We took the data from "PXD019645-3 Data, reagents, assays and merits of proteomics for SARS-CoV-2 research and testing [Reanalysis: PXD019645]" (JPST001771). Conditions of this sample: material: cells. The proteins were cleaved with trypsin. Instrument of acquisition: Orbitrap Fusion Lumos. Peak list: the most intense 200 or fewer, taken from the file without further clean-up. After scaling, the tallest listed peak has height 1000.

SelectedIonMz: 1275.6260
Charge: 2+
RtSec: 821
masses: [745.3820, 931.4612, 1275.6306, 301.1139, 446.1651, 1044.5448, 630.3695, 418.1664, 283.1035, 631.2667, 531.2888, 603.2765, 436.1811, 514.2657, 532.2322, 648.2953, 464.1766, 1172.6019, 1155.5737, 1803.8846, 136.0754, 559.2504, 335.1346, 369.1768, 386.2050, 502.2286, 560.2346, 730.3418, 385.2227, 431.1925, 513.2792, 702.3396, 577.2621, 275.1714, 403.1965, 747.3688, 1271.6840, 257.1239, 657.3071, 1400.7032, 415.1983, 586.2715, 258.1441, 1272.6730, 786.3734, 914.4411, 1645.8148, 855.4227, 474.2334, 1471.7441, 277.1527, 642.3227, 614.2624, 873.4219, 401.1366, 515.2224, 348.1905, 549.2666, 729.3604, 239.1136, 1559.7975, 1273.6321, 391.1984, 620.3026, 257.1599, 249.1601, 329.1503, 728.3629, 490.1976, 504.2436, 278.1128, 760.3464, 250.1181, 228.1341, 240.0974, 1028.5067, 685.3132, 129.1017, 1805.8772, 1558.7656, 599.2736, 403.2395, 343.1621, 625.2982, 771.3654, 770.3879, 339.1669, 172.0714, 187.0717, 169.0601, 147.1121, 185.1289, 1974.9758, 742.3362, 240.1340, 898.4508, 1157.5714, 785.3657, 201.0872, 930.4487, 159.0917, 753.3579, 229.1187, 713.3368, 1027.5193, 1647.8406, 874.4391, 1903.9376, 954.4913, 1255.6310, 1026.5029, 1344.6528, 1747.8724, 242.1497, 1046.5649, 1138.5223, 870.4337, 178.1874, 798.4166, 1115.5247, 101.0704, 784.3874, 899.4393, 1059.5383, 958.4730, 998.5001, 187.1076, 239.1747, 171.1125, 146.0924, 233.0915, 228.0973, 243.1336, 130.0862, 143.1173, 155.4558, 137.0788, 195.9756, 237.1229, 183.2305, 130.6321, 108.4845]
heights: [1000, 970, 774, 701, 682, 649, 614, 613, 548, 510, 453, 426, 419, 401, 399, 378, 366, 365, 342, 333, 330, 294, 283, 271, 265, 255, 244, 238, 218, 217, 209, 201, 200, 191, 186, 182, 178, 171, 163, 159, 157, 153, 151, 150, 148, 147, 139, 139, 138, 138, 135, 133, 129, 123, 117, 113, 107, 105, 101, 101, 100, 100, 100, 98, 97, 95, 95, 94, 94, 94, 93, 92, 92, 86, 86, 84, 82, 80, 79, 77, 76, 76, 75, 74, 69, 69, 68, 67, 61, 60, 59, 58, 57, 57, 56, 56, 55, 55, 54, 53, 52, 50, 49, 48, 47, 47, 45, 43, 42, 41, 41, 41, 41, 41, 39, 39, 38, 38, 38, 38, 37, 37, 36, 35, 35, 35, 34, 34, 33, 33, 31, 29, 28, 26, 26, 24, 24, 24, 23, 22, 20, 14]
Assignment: EGNYLAVGTSSAEVQLWDVQQQK
Match probability: 99%
Modified residues: none | Molecular formula: C111H172N30O39 | Bond coverage: 18 of 22 | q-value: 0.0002 | Precursor neutral mass: 2549.237 Da
Peak annotations: immonium Q at 101.07; y1-H2O at 129.10; y1-NH3 at 130.09; immonium Y at 136.08; immonium Y isotope at 137.08; internal AV-CO at 143.12; y1 at 147.11; immonium W at 159.09; b2-H2O at 169.06; internal AV at 171.11; internal GN at 172.07; internal LA at 185.13; b2 at 187.07; internal AE at 201.09; internal VQ at 228.13; internal EV at 229.12; internal QL at 242.15; internal YL-CO at 249.16; internal NY-CO at 250.12; internal QQ at 257.12; y2-H2O at 257.16; y2-NH3 at 258.14; y2 at 275.17; internal YL at 277.15; internal NY at 278.11; b3-H2O at 283.10; b3 at 301.11; internal GNY at 335.13; internal DVQ at 343.16; internal YLA at 348.19; y3-NH3 at 386.21; internal NYL at 391.20; internal LWD at 415.20; a4 at 436.18; b4-H2O at 446.17; b4 at 464.18; y4-H2O at 513.28; y4-NH3 at 514.27; y4 at 531.29; a5 at 549.27; b5-H2O at 559.25; b5-NH3 at 560.23; b5 at 577.26; a6 at 620.30; b6-NH3 at 631.27; b6 at 648.30; y6-NH3 at 728.36; b7-H2O at 729.36; b7-NH3 at 730.34; y6 at 745.38; b7 at 747.37; b8-H2O at 786.37; y7-NH3 at 914.44; y7 at 931.46; y8-NH3 at 1027.52; y8 at 1044.54; y9-NH3 at 1155.57; y9 at 1172.60; y10 at 1271.68; precursor^2 at 1275.63; y11 at 1400.70; y12 at 1471.74; y13 at 1558.77; y14 at 1645.81; y16 at 1803.88; b17 at 1805.88